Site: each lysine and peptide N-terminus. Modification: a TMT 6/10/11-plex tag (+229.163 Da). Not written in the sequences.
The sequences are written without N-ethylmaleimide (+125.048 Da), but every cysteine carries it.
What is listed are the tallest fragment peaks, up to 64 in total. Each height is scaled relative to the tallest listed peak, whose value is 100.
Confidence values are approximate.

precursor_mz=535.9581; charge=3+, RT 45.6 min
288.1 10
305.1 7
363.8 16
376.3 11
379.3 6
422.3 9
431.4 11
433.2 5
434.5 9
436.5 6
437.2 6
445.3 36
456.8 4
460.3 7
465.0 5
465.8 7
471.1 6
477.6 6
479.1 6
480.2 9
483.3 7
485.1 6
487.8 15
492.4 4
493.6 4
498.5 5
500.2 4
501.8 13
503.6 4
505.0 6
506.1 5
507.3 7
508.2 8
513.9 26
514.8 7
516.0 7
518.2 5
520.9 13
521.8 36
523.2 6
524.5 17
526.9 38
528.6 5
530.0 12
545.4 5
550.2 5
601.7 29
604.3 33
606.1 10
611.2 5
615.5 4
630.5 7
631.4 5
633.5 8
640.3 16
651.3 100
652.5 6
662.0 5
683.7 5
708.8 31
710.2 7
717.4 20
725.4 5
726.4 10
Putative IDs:
* IHMDYICK | high, 95%
Chemical formula: C67[13C]8H118N14[15N]2O18S2; Precursor error: +4.0 ppm; Explained intensity: 21%; Protein: Zinc finger CCCH-type antiviral protein 1 (Zc3hav1, Q3UPF5); Observed mass: 1604.852 Da; Order not fixed by the main ion series: I1-H2, M3-D4
Identified fragments: 363.8 = b4(2+), 376.3 = y1, 445.3 = b5(2+), 480.2 = b2, 501.8 = b6(2+), 530.0 = p-H2O(3+), 604.3 = y2, 717.4 = y3, 726.4 = b4

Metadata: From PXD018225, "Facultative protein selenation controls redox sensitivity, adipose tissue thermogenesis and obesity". Taxonomy: Mus musculus. Digestion protease: trypsin. Peptides were fragmented with CID and the spectra were recorded on LTQ Orbitrap Velos. Fragment m/z values are accurate only to about 0.5.